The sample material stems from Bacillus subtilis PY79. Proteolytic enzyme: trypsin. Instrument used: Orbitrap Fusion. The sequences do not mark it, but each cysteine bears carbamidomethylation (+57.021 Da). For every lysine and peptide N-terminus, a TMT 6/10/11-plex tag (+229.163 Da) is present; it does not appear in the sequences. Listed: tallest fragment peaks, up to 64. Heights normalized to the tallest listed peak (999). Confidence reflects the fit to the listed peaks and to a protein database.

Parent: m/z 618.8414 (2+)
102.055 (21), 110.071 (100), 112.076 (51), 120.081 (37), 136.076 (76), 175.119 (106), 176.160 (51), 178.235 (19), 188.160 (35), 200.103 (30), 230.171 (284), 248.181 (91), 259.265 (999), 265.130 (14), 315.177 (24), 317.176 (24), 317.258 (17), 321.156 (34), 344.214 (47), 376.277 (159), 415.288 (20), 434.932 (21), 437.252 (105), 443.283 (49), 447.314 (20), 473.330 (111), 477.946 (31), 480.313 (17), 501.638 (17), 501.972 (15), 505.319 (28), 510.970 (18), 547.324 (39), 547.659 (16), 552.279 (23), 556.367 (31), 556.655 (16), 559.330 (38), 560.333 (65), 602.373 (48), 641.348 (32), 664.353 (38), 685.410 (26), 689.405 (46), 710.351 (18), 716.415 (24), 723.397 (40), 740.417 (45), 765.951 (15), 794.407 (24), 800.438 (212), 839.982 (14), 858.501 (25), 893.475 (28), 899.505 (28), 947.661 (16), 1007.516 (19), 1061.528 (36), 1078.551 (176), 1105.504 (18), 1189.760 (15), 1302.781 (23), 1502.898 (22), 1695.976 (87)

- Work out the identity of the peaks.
  102.06: immonium E, 136.08: immonium Y, 175.12: y1, 230.17: whole tag, 321.16: y2-17, 344.21: b1, 415.29: a2, 437.25: y3, 443.28: b2, 552.28: y4, 556.37: b3, 685.41: b4, 794.41: y6, 800.44: b5, 893.48: y7, 899.51: b6

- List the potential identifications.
  NVLEDVYR
ID confidence: confident, 99%
Not ruled out: nothing close

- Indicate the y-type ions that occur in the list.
  y1, y3, y4, y6 and y7.

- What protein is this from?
  Uncharacterized protein YtzH (ytzH, O32066), residues 52 to 59.